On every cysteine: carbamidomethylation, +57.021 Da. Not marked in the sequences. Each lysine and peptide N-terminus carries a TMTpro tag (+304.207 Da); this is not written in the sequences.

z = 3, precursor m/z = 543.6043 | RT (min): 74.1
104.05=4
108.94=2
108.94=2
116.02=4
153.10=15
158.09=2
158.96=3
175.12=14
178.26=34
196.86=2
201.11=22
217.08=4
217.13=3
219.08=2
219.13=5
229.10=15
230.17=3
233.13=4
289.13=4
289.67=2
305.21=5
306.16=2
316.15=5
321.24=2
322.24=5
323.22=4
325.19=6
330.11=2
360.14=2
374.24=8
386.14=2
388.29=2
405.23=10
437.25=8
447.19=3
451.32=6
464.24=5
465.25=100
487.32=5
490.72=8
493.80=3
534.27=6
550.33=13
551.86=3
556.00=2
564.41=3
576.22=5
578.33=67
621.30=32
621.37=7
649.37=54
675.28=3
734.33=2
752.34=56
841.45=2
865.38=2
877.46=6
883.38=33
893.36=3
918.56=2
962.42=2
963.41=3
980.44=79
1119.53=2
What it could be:
  CLAPMMSEVMR (confidence 0.99)
PTMs: only the fixed ones
Chemical formula: C61[13C]7H118N16[15N]2O19S4
Calculated mass: 1627.7879 Da
Bonds covered: 10 of 10
From protein: Trifunctional enzyme subunit alpha, mitochondrial (Hadha, Q8BMS1)
Ions assigned:
y1: 175.12
y2: 306.16
y3: 405.23
y4: 534.27
y5: 621.30
y6: 752.34
y7: 883.38
y8: 980.44
y8++: 490.72
b1: 465.25
b2: 578.33
b3: 649.37
b5: 877.46
y1-NH3: 158.09
y2-NH3: 289.13
y6-H2O: 734.33
y7-H2O: 865.38
y8-H2O: 962.42
y8-NH3: 963.41
a1: 437.25
a2: 550.33
a3: 621.37
internal PM-CO: 201.11
internal SE: 217.08
internal MS: 219.08
internal PM: 229.10
internal SEV: 316.15
internal PMM: 360.14
internal MSEV: 447.19
internal PMMSE: 576.22
internal PMMSEV: 675.28
immonium M: 104.05
tag ion: 305.21

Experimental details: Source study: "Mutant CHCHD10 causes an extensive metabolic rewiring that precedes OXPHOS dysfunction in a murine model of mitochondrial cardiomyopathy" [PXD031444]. Organism(s): Mus musculus. Experimental condition: material: heart. The proteins had been digested by trypsin. Instrument and fragmentation method: Orbitrap Fusion Lumos, HCD.